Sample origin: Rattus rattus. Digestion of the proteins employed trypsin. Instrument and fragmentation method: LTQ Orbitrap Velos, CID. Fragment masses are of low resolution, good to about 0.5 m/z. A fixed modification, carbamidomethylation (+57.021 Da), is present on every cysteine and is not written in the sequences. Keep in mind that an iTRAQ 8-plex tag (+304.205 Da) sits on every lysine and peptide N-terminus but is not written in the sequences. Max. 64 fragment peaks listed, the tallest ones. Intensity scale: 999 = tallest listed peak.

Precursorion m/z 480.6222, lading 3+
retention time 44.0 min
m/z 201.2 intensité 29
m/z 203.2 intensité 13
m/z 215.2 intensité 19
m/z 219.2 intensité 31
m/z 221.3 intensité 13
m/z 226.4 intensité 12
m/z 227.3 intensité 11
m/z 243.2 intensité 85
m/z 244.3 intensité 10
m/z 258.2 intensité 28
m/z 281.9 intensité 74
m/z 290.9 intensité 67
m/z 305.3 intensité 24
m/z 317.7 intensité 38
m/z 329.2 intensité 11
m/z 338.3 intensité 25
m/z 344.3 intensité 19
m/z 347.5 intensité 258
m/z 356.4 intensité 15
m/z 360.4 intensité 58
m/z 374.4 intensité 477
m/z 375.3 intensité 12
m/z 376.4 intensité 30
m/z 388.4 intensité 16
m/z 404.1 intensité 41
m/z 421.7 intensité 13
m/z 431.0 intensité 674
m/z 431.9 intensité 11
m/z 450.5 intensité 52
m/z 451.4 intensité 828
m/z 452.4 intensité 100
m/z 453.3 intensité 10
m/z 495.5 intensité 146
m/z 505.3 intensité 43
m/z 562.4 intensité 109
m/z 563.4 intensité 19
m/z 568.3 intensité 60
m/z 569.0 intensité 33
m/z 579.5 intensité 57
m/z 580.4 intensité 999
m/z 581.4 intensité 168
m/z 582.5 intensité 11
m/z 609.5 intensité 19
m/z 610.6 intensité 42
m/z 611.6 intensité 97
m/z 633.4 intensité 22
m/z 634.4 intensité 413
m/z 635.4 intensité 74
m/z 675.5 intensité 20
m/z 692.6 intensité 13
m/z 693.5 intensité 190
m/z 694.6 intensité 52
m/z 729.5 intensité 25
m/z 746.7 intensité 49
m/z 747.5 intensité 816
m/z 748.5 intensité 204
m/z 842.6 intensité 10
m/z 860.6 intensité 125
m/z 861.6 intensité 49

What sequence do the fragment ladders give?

At charge 3+, a precursor m/z of 480.6222 gives a neutral mass of 1438.845 Da.

y ions: C-terminus first, starting mass water plus a proton (19.018):
y1 451.4: +432.4 = K(+304.21)
y2 580.4: +129.0 = E
y3 693.5: +113.1 = L/I
Taking the last y ion from MH+ leaves 746.4 = an unread stretch

In the b series, reading runs from the N-terminus and begins at a proton (1.007):
b1 376.4: +375.4 = A with the terminal +304.21
b2 505.3: +128.9 = E
b3 634.4: +129.1 = E
b4 747.5: +113.1 = L/I
b5 860.6: +113.1 = L/I
Taking water and the last b ion from MH+ leaves 561.2 = maybe E + K(+304.21); order not shown

It matches AEEILEK, which is 1438.849 Da by calculation. The ladders do not distinguish L from I.

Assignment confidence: 98%
Identified fragments:
- y2, 580.4
- y1, 451.4
- b4, 747.5
- b5^2, 431.0
- b4^2, 374.4
- b3, 634.4
- y3^2, 347.5
- b4 13C, 748.5
- y3, 693.5
- y2 13C, 581.4
- b6^2, 495.5
- b5, 860.6
- y2-H2O, 562.4
- y1 13C, 452.4
- b3 13C, 635.4
- y2^2, 290.9
- y3 13C, 694.6
- b5 13C, 861.6
- b2, 505.3
- y4^2, 404.1
- b1, 376.4
- b4-H2O, 729.5
- y2-H2O 13C, 563.4